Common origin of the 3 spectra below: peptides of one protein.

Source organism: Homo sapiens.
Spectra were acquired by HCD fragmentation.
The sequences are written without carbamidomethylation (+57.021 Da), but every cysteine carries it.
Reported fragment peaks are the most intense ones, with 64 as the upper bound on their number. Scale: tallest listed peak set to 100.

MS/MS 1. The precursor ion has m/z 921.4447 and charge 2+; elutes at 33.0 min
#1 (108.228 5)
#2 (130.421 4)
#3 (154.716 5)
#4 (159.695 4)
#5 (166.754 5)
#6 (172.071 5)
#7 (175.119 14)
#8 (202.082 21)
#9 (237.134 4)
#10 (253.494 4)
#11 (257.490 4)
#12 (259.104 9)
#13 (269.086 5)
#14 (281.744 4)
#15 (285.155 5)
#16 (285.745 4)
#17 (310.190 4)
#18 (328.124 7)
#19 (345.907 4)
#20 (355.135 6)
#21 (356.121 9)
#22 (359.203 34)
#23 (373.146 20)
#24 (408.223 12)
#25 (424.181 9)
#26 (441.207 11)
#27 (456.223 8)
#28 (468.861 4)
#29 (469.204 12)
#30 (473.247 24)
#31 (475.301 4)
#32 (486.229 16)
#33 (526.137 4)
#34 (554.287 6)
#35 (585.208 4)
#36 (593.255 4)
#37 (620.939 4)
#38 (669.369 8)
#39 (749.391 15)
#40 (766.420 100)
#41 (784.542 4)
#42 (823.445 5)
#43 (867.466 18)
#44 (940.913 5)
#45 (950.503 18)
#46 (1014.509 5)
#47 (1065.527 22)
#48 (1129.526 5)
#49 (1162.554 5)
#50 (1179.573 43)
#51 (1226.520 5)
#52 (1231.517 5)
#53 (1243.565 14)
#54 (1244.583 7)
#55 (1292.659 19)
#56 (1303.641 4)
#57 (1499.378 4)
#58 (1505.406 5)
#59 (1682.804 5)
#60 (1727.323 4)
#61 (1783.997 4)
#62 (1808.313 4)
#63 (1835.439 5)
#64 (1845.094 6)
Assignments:
y1	175.119
y3	359.203
y4	473.247
y6	669.369
y7	766.420
y8	867.466
y9	1014.509
y10	1129.526
y11	1243.565
b2	202.082
b3	259.104
b4	373.146
b5	486.229
y4-17	456.223
y7-17	749.391
y9-64	950.503
y10-64	1065.527
y11-64	1179.573
y12-64	1292.659
b4-18	355.135
b4-17	356.121
b5-17	469.204
internal GN	172.071
internal GNL	285.155
internal PPVN	408.223
Sequences that fit:
#1 NSGNLLNDM(+15.99)TPPVNPSR - 99%

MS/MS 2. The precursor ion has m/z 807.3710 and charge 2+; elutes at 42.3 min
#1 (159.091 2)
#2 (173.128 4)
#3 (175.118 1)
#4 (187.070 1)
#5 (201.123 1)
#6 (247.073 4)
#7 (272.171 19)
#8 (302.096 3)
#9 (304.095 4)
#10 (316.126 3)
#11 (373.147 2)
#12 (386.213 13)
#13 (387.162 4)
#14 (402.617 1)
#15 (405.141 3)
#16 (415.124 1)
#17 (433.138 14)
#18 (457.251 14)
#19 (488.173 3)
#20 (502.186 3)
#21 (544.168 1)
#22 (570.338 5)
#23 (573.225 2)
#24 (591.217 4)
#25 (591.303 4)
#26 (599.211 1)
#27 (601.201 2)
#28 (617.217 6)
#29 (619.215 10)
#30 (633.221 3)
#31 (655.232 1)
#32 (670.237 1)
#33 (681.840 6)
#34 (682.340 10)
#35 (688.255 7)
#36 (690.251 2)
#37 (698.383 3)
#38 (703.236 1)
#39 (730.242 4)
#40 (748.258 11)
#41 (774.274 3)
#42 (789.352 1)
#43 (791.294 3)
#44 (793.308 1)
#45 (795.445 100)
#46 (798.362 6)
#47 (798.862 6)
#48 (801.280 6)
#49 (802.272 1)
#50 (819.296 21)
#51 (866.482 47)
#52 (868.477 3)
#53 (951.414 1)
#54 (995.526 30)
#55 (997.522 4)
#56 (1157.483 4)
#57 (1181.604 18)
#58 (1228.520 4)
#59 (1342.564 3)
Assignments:
y1	175.118
y2	272.171
y3	386.213
y4	457.251
y5	570.338
y7	795.445
y8	866.482
y9	995.526
y10	1181.604
y10^2+	591.303
b2	247.073
b3	304.095
b4	433.138
b5	619.215
b6	748.258
b7	819.296
b10	1157.483
b11	1228.520
b12	1342.564
b4-18	415.124
b5-18	601.201
b6-18	730.242
b7-18	801.280
a4	405.141
a5	591.217
precursor-18^2+	798.362
precursor-17^2+	798.862
internal GE	187.070
internal DGE	302.096
internal EW	316.126
internal GEW	373.147
internal WEA	387.162
internal DGEW	488.173
W immonium	159.091
Sequences that fit:
#1 MDGEWEAPQIANPR - 99%

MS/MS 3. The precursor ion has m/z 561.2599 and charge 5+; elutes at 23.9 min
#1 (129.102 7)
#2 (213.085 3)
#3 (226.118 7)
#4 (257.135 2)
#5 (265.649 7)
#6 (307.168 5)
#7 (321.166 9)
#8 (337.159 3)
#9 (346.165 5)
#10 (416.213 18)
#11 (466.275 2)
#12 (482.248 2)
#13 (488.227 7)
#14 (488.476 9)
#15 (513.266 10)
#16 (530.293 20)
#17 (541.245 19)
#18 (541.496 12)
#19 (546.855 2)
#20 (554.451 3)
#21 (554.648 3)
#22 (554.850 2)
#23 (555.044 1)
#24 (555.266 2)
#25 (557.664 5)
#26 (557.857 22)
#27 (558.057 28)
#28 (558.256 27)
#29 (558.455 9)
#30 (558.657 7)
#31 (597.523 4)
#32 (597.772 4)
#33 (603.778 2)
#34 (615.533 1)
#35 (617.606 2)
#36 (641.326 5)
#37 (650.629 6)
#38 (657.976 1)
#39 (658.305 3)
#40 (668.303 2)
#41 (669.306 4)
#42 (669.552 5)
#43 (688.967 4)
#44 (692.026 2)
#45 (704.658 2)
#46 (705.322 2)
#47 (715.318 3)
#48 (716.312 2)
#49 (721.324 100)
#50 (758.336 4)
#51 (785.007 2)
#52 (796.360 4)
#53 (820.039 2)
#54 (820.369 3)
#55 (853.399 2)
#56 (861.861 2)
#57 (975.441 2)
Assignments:
y6^2+	346.165
y7	820.369
y10^2+	603.778
y11^2+	668.303
y14^2+	861.861
y15^3+	617.606
y16^2+	975.441
y16^3+	650.629
y17^3+	688.967
y18^3+	721.324
y20^3+	796.360
y21^3+	820.039
b4	416.213
b5	513.266
b5^2+	257.135
b6	641.326
b6^2+	321.166
b8	853.399
b18^3+	704.658
y6-18^2+	337.159
precursor-18^5+	557.664
precursor-17^5+	557.857
internal PD	213.085
internal PQ	226.118
precursor-17^5+ iso1	558.057
precursor-17^5+ iso2	558.256
precursor-17^5+ iso3	558.455
Sequences that fit:
#1 KTDAPQPDVKEEEEEKEEEKDKGD - 99%

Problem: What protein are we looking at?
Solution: Calnexin (CANX, P27824).

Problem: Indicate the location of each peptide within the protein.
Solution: NSGNLLNDMTPPVNPSR (258-274), MDGEWEAPQIANPR (346-359), KTDAPQPDVKEEEEEKEEEKDKGD (516-539).

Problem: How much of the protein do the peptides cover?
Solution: The peptides include 55 of the 592 residues of the protein (9%).